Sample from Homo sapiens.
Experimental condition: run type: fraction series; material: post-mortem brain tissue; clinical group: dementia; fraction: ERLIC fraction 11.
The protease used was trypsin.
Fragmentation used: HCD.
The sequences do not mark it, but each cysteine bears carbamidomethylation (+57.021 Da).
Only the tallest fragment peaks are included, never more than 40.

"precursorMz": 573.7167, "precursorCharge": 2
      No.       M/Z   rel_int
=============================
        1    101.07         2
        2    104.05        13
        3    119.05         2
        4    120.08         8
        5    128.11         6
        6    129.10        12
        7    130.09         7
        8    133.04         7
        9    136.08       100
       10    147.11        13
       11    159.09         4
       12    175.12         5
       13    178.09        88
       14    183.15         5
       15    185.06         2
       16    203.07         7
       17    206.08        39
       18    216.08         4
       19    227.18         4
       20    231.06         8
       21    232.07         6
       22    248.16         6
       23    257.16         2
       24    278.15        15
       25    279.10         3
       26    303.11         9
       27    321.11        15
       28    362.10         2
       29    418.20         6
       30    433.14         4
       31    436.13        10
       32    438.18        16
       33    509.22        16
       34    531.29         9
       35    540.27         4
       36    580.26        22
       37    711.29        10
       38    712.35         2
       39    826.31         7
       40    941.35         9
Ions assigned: 147.11 [y1 +K], 278.15 [y2 +M], 438.18 [y3 +C], 509.22 [y4 +A], 580.26 [y5 +A], 711.29 [y6 +M], 941.35 [y8 +DD], 206.08 [b1 +(+42.01)-Y], 321.11 [b2 +D], 436.13 [b3 +D], 129.10 [y1-H2O], 130.09 [y1-NH3], 178.09 [a1], 203.07 [int DD-CO], 231.06 [int DD], 232.07 [int AC], 303.11 [int AAC], 362.10 [int DDM], 433.14 [int DDMA], 104.05 [Imm-M], 133.04 [Imm-C(cam)], 136.08 [Imm-Y]
Match: (+42.01)-YDDMAACMK (0.99)
Modified residues: acetylation on the N-terminus; Error: -0.3 ppm; Matched intensity: 84%; Protein: 14-3-3 protein zeta/delta (YWHAZ, P63104); Measured neutral mass: 1145.419 Da